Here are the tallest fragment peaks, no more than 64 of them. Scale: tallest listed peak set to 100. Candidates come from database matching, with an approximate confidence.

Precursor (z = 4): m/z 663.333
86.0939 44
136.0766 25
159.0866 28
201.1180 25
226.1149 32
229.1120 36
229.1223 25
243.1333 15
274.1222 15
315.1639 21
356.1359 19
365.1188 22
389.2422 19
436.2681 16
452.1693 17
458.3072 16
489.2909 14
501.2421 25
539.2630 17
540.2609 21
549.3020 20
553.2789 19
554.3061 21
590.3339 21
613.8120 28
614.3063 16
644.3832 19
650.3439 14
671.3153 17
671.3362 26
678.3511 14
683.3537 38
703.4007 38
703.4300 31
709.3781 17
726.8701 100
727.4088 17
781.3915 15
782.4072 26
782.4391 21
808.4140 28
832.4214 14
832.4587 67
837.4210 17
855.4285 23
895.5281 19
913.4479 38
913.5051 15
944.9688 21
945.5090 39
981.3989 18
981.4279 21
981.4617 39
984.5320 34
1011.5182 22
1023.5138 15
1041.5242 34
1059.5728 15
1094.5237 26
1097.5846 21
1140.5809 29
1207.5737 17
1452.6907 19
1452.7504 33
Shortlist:
- KAEGDLGPSWVC[Carbamidomethyl]GFSNLESQVLEK (0.90)
PTMs: carbamidomethylation on C12
Explained intensity: 19%
Source protein: Tubulin-specific chaperone C (TBCC, Q15814)
Position in protein: 173-196
Organism: Homo sapiens
Neutral mass: 2649.303 Da
Annotation: 86.0939 imm L/I, 389.2422 y(3), 614.3063 b(6), 671.3362 b(7), 703.4007 y(6), 837.4210 b(9)-H2O, 855.4285 b(9), 945.5090 y(8), 981.4617 y(17)-H2O^2+, 1059.5728 y(9), 1140.5809 b(11)

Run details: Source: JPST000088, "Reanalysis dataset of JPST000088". Organism: Homo sapiens. Raw data were re-searched with three search engines and a combined score under target-decoy FDR control. Runs are repeated analyses of the same fibroblast line, with no experimental groups. Digestion was done with trypsin. For these measurements the instrument was TripleTOF 5600.